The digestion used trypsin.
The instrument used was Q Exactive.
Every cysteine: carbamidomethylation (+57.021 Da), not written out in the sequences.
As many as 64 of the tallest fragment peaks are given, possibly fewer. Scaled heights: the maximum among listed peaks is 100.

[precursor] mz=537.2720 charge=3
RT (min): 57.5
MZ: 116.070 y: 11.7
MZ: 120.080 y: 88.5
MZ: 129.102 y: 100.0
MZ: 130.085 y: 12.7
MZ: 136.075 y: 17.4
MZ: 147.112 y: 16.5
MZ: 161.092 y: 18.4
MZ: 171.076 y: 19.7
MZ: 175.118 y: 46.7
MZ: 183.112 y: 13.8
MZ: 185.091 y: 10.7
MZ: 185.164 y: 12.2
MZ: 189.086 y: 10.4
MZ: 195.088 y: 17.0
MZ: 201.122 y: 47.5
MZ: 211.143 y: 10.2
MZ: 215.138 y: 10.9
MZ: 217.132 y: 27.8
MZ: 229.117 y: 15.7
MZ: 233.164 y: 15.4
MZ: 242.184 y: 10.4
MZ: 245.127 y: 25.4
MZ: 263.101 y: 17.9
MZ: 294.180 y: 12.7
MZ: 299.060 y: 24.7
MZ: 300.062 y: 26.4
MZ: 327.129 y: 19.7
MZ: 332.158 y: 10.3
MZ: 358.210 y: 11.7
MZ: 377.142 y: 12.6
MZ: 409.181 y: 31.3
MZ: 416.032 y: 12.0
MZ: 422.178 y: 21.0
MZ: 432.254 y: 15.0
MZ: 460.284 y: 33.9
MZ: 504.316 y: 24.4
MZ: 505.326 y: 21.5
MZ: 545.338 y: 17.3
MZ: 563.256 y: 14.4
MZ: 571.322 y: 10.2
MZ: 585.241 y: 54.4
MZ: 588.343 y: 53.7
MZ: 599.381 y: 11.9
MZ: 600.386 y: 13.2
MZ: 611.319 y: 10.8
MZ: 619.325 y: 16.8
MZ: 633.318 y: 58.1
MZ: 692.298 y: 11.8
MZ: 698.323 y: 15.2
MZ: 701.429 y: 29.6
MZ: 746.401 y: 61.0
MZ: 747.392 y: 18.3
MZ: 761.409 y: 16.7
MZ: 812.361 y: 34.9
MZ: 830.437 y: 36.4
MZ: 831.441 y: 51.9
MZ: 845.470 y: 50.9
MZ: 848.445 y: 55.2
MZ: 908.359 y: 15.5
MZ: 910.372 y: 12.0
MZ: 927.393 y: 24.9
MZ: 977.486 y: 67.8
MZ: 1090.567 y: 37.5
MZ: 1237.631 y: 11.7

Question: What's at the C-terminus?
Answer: Residue: arginine (R).

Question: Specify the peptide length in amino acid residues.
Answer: 14 residues in total.

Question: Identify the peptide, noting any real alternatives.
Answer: TSSPFIESSEIKER (0.99)

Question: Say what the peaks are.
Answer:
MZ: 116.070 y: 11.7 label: ?
MZ: 120.080 y: 88.5 label: imm(F)
MZ: 129.102 y: 100.0 label: ?
MZ: 130.085 y: 12.7 label: ?
MZ: 136.075 y: 17.4 label: ?
MZ: 147.112 y: 16.5 label: ?
MZ: 161.092 y: 18.4 label: a2
MZ: 171.076 y: 19.7 label: b2-H2O
MZ: 175.118 y: 46.7 label: y1
MZ: 183.112 y: 13.8 label: ?
MZ: 185.091 y: 10.7 label: ?
MZ: 185.164 y: 12.2 label: ?
MZ: 189.086 y: 10.4 label: b2
MZ: 195.088 y: 17.0 label: ?
MZ: 201.122 y: 47.5 label: ?
MZ: 211.143 y: 10.2 label: ?
MZ: 215.138 y: 10.9 label: ?
MZ: 217.132 y: 27.8 label: ?
MZ: 229.117 y: 15.7 label: ?
MZ: 233.164 y: 15.4 label: ?
MZ: 242.184 y: 10.4 label: ?
MZ: 245.127 y: 25.4 label: ?
MZ: 263.101 y: 17.9 label: ?
MZ: 294.180 y: 12.7 label: ?
MZ: 299.060 y: 24.7 label: ?
MZ: 300.062 y: 26.4 label: ?
MZ: 327.129 y: 19.7 label: ?
MZ: 332.158 y: 10.3 label: int SPF
MZ: 358.210 y: 11.7 label: int PFI
MZ: 377.142 y: 12.6 label: ?
MZ: 409.181 y: 31.3 label: ?
MZ: 416.032 y: 12.0 label: ?
MZ: 422.178 y: 21.0 label: ?
MZ: 432.254 y: 15.0 label: y3
MZ: 460.284 y: 33.9 label: ?
MZ: 504.316 y: 24.4 label: ?
MZ: 505.326 y: 21.5 label: ?
MZ: 545.338 y: 17.3 label: y4
MZ: 563.256 y: 14.4 label: ?
MZ: 571.322 y: 10.2 label: ?
MZ: 585.241 y: 54.4 label: ?
MZ: 588.343 y: 53.7 label: ?
MZ: 599.381 y: 11.9 label: ?
MZ: 600.386 y: 13.2 label: ?
MZ: 611.319 y: 10.8 label: ?
MZ: 619.325 y: 16.8 label: y10^2
MZ: 633.318 y: 58.1 label: b6
MZ: 692.298 y: 11.8 label: ?
MZ: 698.323 y: 15.2 label: ?
MZ: 701.429 y: 29.6 label: ?
MZ: 746.401 y: 61.0 label: ?
MZ: 747.392 y: 18.3 label: ?
MZ: 761.409 y: 16.7 label: y6
MZ: 812.361 y: 34.9 label: ?
MZ: 830.437 y: 36.4 label: y7-H2O
MZ: 831.441 y: 51.9 label: ?
MZ: 845.470 y: 50.9 label: ?
MZ: 848.445 y: 55.2 label: y7
MZ: 908.359 y: 15.5 label: ?
MZ: 910.372 y: 12.0 label: ?
MZ: 927.393 y: 24.9 label: ?
MZ: 977.486 y: 67.8 label: y8
MZ: 1090.567 y: 37.5 label: y9
MZ: 1237.631 y: 11.7 label: y10

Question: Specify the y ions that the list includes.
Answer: y1, y3, y4, y6, y7, y8, y9 and y10.

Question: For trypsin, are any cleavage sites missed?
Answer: 1 (after K12).

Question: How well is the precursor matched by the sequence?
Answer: The error is -3.3 ppm relative to the theoretical m/z of 537.2738.

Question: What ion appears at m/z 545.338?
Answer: m/z 545.338 is assigned as y4, that is, the last 4 residues (IKER), charge 1+.